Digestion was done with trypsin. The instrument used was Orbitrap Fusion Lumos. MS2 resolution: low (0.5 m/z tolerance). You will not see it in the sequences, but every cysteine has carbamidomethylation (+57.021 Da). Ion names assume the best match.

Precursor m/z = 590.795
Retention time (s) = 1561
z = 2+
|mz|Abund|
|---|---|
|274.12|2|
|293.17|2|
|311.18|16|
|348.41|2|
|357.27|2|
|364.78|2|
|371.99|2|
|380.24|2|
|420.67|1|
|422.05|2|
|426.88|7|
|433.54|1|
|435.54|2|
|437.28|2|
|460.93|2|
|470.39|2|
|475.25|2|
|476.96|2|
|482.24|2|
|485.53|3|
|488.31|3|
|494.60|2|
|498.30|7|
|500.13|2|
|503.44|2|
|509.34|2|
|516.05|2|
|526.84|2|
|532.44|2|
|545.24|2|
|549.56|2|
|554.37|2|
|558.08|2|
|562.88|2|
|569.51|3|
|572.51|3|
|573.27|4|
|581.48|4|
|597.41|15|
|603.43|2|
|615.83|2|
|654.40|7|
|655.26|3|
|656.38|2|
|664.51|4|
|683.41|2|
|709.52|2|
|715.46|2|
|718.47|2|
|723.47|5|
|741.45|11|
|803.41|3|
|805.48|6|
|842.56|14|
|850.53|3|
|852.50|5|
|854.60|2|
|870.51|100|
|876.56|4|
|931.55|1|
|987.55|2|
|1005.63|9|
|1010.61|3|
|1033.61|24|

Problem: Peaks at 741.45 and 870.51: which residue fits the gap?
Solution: Delta = 129.06; match: glutamate (E) (residue mass 129.04).

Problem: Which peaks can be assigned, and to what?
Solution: 311.18 is y2 +YE, 498.30 is b4, 597.41 is b5 +V, 654.40 is b6 +G, 741.45 is b7 +S, 870.51 is b8 +E, 1033.61 is b9 +Y, 293.17 is y2-18, 723.47 is b7-18, 852.50 is b8-18, 470.39 is a4, 842.56 is a8, 1005.63 is a9, 655.26 is b6 iso1

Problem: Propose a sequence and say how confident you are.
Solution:
  IREVVGSEYE	very high, 99%

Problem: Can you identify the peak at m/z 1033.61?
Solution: Ion b9 is the peak at m/z 1033.61: the first 9 residues (IREVVGSEY), charge 1+.

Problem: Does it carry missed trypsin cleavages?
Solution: 1 altogether: after R2.

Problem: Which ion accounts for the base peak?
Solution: The signal at m/z 870.51 is annotated b8: the first 8 residues (IREVVGSE), charge 1+.